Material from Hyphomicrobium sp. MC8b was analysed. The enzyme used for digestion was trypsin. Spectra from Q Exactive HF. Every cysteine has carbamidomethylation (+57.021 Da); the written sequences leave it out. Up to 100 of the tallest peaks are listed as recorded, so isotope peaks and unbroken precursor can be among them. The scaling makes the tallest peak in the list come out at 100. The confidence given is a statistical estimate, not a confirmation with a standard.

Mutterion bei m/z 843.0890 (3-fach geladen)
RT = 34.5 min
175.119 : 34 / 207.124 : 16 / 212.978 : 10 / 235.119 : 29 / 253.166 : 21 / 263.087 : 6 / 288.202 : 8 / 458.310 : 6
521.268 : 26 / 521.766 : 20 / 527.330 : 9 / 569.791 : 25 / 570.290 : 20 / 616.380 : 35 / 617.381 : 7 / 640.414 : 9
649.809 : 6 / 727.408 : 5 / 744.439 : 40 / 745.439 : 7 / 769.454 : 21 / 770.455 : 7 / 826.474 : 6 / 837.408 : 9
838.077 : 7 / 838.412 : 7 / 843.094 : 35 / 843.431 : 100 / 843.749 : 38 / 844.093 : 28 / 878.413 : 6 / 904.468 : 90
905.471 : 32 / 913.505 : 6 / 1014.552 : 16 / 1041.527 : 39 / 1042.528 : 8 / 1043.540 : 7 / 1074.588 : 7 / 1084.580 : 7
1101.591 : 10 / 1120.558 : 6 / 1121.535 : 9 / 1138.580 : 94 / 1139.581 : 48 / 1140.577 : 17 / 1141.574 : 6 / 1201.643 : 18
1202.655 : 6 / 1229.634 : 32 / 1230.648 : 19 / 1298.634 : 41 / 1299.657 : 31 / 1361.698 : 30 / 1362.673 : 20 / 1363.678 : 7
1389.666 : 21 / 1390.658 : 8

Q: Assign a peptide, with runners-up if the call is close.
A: LRTGVLEGSTSQCPHCQGTGIIR
How sure: 99%
Other contenders: -

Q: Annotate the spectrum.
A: 175.12 -> y1, 288.20 -> y2, 458.31 -> y4, 616.38 -> y6, 744.44 -> y7, 904.47 -> y8, 1041.53 -> y9, 521.27 -> y9^2, 1138.58 -> y10, 569.79 -> y10^2, 649.81 -> y11^2, 527.33 -> b5, 640.41 -> b6, 769.45 -> b7, 826.47 -> b8, 913.51 -> b9, 1014.55 -> b10, 1101.59 -> b11, 1229.63 -> b12, 1389.67 -> b13, 727.41 -> y7-NH3, 1120.56 -> y10-H2O, 253.17 -> b2-NH3, 1084.58 -> b11-NH3, 837.41 -> p-NH3^3, 843.09 -> p^3, 207.12 -> internal PH-CO, 235.12 -> internal PH, 521.77 -> y9^2 13C, 570.29 -> y10^2 13C, 617.38 -> y6 13C, 745.44 -> y7 13C, 770.46 -> b7 13C, 843.43 -> p^3 13C, 905.47 -> y8 13C, 1042.53 -> y9 13C, 1043.54 -> y9 13C2, 1139.58 -> y10 13C, 1140.58 -> y10 13C2, 1141.57 -> y10 13C3, 1390.66 -> b13 13C